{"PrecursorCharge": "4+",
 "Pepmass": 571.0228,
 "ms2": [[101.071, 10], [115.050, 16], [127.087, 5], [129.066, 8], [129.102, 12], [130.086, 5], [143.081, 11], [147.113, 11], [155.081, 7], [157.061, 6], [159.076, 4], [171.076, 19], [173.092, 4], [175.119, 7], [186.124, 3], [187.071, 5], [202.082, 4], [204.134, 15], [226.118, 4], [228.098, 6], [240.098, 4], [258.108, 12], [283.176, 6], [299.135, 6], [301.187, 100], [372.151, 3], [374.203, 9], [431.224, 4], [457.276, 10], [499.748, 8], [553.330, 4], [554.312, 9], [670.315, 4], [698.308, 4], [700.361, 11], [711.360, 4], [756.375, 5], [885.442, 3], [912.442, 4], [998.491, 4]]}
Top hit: GGP(ox)GSP(ox)GP(ox)KGEKGEP(ox)GGAGADGVPGK
Assignment confidence: weak
Precursor neutral mass: 2280.062 Da
Interpreted peaks:
y3: 301.187
internal GP(ox): 171.076
b2: 115.050
y2: 204.134
internal P(ox)GS: 258.108
y1-H2O: 129.102
y1: 147.113
y8: 700.361
internal GP(ox)-CO: 143.081
y5: 457.276
internal GA-CO: 101.071
internal GA: 129.066
y12++: 499.748
internal PG: 155.081
b3: 228.098
internal P(ox)GGA: 299.135
y3-H2O: 283.176
y1-NH3: 130.086
internal GE: 187.071
internal PG-CO: 127.087
y12: 998.491
internal P(ox)GS-H2O: 240.098
internal GE-CO: 159.076
y2-H2O: 186.124
y11: 885.442
b5: 372.151

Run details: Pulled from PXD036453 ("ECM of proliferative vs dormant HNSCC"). Species in the dataset: Homo sapiens and Mus musculus. Conditions of this sample: strain: HEp3; material: tumor xenograft; health: head and neck squamous cell carcinoma; tumor state: proliferative; extract: decellularized ECM-enriched insoluble fraction. Protein cleavage by trypsin. What were the spectra measured on? LTQ Orbitrap Velos.